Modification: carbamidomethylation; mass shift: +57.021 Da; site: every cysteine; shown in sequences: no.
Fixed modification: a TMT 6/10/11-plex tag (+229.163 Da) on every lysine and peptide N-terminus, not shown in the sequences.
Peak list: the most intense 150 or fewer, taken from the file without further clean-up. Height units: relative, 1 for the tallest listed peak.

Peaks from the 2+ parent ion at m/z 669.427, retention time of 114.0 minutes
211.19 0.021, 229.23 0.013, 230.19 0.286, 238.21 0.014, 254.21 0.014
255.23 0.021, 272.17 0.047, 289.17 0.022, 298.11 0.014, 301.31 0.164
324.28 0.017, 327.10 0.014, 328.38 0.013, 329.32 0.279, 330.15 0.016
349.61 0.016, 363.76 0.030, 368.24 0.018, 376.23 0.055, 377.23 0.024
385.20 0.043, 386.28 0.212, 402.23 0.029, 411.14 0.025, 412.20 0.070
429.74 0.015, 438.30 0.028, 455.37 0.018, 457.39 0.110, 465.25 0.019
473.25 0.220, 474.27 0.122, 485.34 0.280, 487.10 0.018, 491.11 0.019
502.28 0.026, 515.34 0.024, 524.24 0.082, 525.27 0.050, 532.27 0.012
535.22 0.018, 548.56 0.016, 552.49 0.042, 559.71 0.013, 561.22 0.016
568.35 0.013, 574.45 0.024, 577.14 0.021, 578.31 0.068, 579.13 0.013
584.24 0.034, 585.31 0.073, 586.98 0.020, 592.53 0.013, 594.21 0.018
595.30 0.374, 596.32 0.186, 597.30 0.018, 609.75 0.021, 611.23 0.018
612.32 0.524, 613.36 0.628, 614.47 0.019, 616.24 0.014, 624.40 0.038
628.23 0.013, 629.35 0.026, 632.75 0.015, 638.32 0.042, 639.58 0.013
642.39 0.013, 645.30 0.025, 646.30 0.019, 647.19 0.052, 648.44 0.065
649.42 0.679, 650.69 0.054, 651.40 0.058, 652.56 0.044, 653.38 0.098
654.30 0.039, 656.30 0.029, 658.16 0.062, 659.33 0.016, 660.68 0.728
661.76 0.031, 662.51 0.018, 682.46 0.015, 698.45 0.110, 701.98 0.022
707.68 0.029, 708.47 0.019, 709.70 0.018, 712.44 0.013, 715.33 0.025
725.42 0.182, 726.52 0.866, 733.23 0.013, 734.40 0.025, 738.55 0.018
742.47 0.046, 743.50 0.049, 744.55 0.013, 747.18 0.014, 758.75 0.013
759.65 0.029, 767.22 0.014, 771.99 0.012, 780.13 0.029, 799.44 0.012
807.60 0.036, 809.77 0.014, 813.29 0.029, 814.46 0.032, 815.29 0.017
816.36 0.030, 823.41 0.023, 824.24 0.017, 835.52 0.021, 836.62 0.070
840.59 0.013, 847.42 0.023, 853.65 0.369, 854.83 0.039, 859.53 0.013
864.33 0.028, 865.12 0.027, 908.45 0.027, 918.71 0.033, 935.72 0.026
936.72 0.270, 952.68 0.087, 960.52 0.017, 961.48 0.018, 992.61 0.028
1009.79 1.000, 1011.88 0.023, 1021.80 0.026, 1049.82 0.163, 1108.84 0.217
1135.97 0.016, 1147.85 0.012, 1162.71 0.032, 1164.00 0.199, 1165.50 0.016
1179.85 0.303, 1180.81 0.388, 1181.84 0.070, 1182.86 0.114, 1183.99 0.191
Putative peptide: VGVQIPLINR (99%)
Modifications: only the fixed ones
Calculated mass: 1336.8394 Da
Cleavages seen: 9 of 9
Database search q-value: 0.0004
Precursor neutral mass: 1336.839 Da
Fragment matches: y9 1009.79 | b5 726.52 | parent-18^2+ 660.68 | b4 613.36 | y5 612.32 | b4-18 595.30 | y7 853.65 | b3 485.34 | b1 329.32 | b7 936.72 | b2 386.28 | b9 1164.00 | y6 725.42 | a1 301.31 | b8 1049.82 | a3 457.39 | a5 698.45 | y8 952.68 | y7-17 836.62 | y2-17 272.17 | y7 isotope 854.83 | b7-18 918.71 | y3 402.23 | y9-17 992.61 | y8-17 935.72 | y4 515.34 | y2 289.17 | b4 isotope 614.47

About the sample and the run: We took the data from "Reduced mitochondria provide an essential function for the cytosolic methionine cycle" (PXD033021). The analysed material came from Paratrimastix pyriformis. Sample conditions: material: cells; tmt channels: differential centrifugation subcellular fractions (LOPIT). The enzyme used for digestion was trypsin. The instrument in this experiment was Orbitrap Fusion; ions were fragmented by CID. MS2 resolution: low (0.5 m/z tolerance).